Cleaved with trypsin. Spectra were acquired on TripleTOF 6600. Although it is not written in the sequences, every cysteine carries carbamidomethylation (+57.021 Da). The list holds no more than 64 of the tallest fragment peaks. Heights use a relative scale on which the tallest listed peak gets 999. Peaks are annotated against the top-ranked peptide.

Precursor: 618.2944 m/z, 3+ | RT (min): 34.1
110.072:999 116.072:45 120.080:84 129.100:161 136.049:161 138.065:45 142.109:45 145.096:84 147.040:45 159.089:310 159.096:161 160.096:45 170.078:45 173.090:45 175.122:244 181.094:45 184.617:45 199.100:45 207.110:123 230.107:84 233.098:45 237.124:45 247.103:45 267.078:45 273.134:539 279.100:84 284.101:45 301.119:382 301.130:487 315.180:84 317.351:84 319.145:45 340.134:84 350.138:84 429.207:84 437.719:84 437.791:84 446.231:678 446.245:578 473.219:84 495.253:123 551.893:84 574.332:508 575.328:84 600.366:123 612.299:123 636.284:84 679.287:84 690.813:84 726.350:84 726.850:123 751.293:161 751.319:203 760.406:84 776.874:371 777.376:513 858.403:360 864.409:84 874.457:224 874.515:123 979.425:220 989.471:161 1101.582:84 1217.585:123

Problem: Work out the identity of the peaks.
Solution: 175.12 = y1 +R; 446.23 = y4 +GVD; 574.33 = y5 +K; 760.41 = y6 +W; 874.46 = y7 +N; 437.72 = y7 2+; 989.47 = y8 +D; 495.25 = y8 2+; 1217.59 = y10 +DL; 690.81 = y11 2+ +Y; 726.35 = y12 2+ +A; 776.87 = y13 2+ +T; 858.40 = y14 2+ +Y; 301.13 = b2 +HY; 473.22 = b4 +TA; 636.28 = b5 +Y; 751.29 = b6 +D; 864.41 = b7 +L; 979.43 = b8 +D; 429.21 = y4-NH3; 273.13 = a2; 612.30 = p-H2O 3+; 145.10 = TA-CO internal; 173.09 = TA internal; 279.10 = YD internal; 315.18 = WK internal; 350.14 = AYD internal; 110.07 = H immonium; 159.09 = W immonium; 160.10 = W immonium iso1; 575.33 = y5 iso1; 726.85 = y12 2+ iso1; 777.38 = y13 2+ iso1

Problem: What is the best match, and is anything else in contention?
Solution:
  HYTAYDLDNWKGVDR, 0.99